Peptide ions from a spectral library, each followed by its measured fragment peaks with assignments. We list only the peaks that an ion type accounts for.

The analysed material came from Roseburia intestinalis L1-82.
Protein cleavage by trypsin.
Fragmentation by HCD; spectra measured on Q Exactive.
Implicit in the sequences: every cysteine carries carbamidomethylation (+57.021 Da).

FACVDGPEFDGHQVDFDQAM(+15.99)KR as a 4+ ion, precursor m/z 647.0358
(191.118 999) (a2)
(219.113 602) (b2)
(270.108 120) (internal-DGP)
(284.124 184) (internal-GPE)
(303.214 129) (y2)
(375.132 255) (internal-CVD)
(379.143 674) (b3)
(399.151 132) (internal-DGPE)
(457.287 122) (y4-64)
(521.287 178) (y4)
(585.346 175) (y5-64)
(649.344 326) (y5)
(664.967 152) (y17(3+))
(700.373 137) (y6-64)
(724.341 348) (y12(2+))
(781.854 244) (y13(2+))
(804.343 141) (b21(3+))
(823.389 169) (y14-64(2+))
(855.391 230) (y14(2+))
(910.903 117) (y15-18(2+))
(962.467 166) (y8-64)
(964.949 157) (y17-64(2+))
(968.439 134) (y16(2+))
(996.944 446) (y17(2+))
(1022.459 182) (y18-64(2+))
(1026.464 326) (y8)
(1054.460 354) (y18(2+))
(1061.536 126) (y9-64)
(1125.534 185) (y9)
(1189.602 119) (y10-64)
(1197.487 130) (b21-17(2+))
Certainty: 99%

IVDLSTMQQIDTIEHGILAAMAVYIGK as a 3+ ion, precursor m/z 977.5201
(201.123 316) (internal-LS)
(204.134 289) (y2)
(213.159 312) (b2)
(229.118 172) (internal-DL)
(274.121 126) (internal-AAM)
(298.139 115) (internal-DLS-18)
(316.150 85) (internal-DLS)
(317.218 239) (y3)
(328.186 999) (b3)
(345.159 113) (internal-AAMA)
(413.275 94) (a4)
(433.209 79) (internal-LSTM)
(441.270 84) (b4)
(480.281 341) (y4)
(579.349 83) (y5)
(650.388 75) (y6)
(781.429 69) (y7)
(852.464 89) (y8)
(923.504 74) (y9)
(1022.048 70) (y19(2+))
(1036.593 116) (y10)
(1202.119 69) (y22(2+))
(1206.692 117) (y12)
(1245.638 115) (y23(2+))
(1343.745 79) (y13)
(1472.794 84) (y14)
(1569.786 135) (b14-18)
(1801.951 73) (y17)
Certainty: 99%

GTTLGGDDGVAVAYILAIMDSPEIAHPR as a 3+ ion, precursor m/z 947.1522
(242.113 999) (b3-18)
(242.149 111) (internal-AVA)
(260.124 228) (b3)
(272.171 440) (y2)
(327.202 130) (internal-GVAV)
(343.162 132) (internal-LGGD)
(355.197 165) (b4-18)
(409.229 186) (y3)
(412.219 121) (b5-18)
(480.268 160) (y4)
(593.351 117) (y5)
(819.445 365) (y7)
(906.478 630) (y8)
(1021.505 518) (y9)
(1152.544 709) (y10)
(1265.630 420) (y11)
(1336.667 558) (y12)
(1449.751 445) (y13)
(1562.837 218) (y14)
(1725.897 208) (y15)
(1796.937 281) (y16)
Certainty: 99%

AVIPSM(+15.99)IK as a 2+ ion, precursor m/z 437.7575
(70.066 288) (imm(P))
(72.081 239) (imm(V))
(84.081 98) (imm(K-17))
(86.097 999) (imm(L/I))
(129.102 112) (y1-18)
(130.086 73) (y1-17)
(143.118 451) (a2)
(147.113 98) (y1)
(171.113 396) (b2)
(183.149 122) (internal-IP-28)
(185.092 16) (internal-PS)
(211.144 32) (internal-IP)
(284.196 16) (b3)
(296.162 130) (y5(2+))
(314.116 31) (internal-PSM(+15.99)-18)
(332.127 63) (internal-PSM(+15.99))
(343.234 16) (y3-64)
(407.232 32) (y3)
(430.264 24) (y4-64)
(445.212 47) (internal-IPSM(+15.99))
(494.265 52) (y4)
(527.319 205) (y5-64)
(573.307 23) (y5-18)
(591.317 343) (y5)
(640.402 42) (y6-64)
(704.400 42) (y6)
Certainty: 99%